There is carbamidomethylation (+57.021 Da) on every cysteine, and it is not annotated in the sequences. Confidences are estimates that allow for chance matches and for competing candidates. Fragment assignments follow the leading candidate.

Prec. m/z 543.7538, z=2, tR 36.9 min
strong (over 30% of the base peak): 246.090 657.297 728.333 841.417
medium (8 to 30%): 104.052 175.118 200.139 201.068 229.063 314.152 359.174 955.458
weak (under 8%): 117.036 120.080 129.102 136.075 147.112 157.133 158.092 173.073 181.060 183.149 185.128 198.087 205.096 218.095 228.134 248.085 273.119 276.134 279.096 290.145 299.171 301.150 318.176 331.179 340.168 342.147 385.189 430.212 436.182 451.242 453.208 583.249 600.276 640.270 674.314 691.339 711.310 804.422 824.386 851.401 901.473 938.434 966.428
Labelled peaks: 175.118 -> y_1, 290.145 -> y_2, 453.208 -> y_3, 600.276 -> y_4, 657.297 -> y_5, 728.333 -> y_6, 841.417 -> y_7, 955.458 -> y_8, 246.090 -> b_2, 359.174 -> b_3, 430.212 -> b_4, 158.092 -> y_1-NH3, 273.119 -> y_2-NH3, 436.182 -> y_3-NH3, 583.249 -> y_4-NH3, 640.270 -> y_5-NH3, 711.310 -> y_6-NH3, 824.386 -> y_7-NH3, 938.434 -> y_8-NH3, 229.063 -> b_2-NH3, 342.147 -> b_3-NH3, 218.095 -> a_2, 331.179 -> a_3, 157.133 -> int(IA-CO), 185.128 -> int(IA), 200.139 -> int(NI-CO), 205.096 -> int(GF), 228.134 -> int(NI), 276.134 -> int(AGF), 279.096 -> int(YD), 299.171 -> int(NIA), 104.052 -> immonium M, 120.080 -> immonium F, 136.075 -> immonium Y
Best hit: MNIAGFYDR (near certain, 99%)
Monoisotopic mass: 1085.4964 Da
Error: -3.1 ppm
Intensity explained: 87%
Bond coverage: 8 of 8
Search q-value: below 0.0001
Order taken from the database: none

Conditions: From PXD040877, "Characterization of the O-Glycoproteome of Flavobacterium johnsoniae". Source organism: Flavobacterium johnsoniae UW101. Sample details: strain: UW101; extract: SDS-PAGE gel bands, trypsin digest. Proteins were cut into peptides with trypsin. The experiment used Orbitrap Fusion Lumos as its mass spectrometer.